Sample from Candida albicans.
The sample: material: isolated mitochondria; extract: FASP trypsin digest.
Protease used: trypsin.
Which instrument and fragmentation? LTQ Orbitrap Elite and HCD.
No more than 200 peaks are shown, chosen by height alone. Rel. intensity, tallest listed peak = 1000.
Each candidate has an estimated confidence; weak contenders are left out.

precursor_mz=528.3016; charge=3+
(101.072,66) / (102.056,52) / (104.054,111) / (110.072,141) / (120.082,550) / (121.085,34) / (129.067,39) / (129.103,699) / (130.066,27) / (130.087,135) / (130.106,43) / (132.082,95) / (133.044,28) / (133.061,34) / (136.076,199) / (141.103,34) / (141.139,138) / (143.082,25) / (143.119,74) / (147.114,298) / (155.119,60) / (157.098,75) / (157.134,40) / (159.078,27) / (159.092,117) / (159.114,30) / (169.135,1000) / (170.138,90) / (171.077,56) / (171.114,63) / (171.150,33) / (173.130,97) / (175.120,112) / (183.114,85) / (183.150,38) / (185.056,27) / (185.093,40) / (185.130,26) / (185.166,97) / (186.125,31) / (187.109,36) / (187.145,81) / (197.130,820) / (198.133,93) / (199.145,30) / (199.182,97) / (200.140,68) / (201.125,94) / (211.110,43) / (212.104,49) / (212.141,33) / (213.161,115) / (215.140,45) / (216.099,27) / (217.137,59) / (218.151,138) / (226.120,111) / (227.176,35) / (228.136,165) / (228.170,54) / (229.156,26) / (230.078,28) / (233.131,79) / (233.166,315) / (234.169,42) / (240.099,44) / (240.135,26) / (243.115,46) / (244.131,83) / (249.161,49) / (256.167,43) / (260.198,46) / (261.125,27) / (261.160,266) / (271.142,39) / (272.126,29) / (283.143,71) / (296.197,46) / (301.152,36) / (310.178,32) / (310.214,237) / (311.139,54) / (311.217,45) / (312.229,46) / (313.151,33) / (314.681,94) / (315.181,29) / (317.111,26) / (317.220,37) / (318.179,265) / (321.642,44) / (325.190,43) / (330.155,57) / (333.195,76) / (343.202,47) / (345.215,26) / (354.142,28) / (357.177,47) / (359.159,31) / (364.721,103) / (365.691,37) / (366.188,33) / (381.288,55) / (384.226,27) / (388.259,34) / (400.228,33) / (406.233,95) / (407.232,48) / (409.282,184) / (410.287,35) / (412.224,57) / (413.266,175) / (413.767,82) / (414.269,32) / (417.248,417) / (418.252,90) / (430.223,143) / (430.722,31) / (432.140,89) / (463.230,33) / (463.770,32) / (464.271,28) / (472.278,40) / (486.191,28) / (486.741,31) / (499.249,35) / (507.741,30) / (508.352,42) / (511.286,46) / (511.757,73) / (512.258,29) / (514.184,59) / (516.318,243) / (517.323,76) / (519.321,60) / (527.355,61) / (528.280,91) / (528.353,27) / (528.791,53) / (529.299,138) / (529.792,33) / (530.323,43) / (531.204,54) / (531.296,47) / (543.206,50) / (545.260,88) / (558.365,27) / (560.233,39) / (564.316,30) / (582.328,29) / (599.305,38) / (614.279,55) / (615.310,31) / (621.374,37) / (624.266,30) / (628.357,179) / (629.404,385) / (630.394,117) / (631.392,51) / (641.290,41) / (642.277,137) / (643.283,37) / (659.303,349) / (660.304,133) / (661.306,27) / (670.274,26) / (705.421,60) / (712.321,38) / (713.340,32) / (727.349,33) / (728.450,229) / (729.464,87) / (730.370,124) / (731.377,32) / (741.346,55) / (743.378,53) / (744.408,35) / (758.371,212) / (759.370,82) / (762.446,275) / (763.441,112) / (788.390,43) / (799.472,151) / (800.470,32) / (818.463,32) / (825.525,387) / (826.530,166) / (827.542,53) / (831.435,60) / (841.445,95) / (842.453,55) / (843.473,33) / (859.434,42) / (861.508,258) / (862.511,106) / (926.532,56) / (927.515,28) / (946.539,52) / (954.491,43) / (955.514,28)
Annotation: 129.103 y1-H2O+ | 130.087 y1-NH3+ | 130.106 y1-H2O+ iso1 | 147.114 y1+ | 228.170 b2+ | 244.131 y2-NH3+ | 256.167 int. VVG | 261.160 y2+ | 271.142 int. VGN | 296.197 int. VPV | 301.152 y3-NH3+ | 310.214 int. PVL | 311.217 int. PVL iso1 | 312.229 int. VLV | 317.111 int. SDN | 318.179 y3+ | 321.642 b6-NH3++ | 325.190 b3-H2O+ | 330.155 b6++ | 343.202 b3+ | 409.282 int. VPVL | 410.287 int. VPVL iso1 | 412.224 b4-H2O+ | 413.266 y8++ | 413.767 y8++ iso1 | 414.269 y8++ iso2 | 417.248 y4+ | 418.252 y4+ iso1 | 432.140 int. DSDN | 508.352 int. PVLVV | 516.318 y5+ | 517.323 y5+ iso1 | 545.260 b5+ | 629.404 y6+ | 641.290 b6-H2O+ | 642.277 b6-NH3+ | 643.283 b6-NH3+ iso1 | 659.303 b6+ | 660.304 b6+ iso1 | 661.306 b6+ iso2 | 741.346 b7-NH3+ | 758.371 b7+ | 759.370 b7+ iso1 | 825.525 y8+ | 826.530 y8+ iso1 | 954.491 b9+
Peptide call: VKDSDNVPVLVVGNK
Chance of being right: 99%
Modifications: none; Molecular formula: C69H119N19O23; Precursor error: +6.5 ppm; Bond coverage: 11 of 14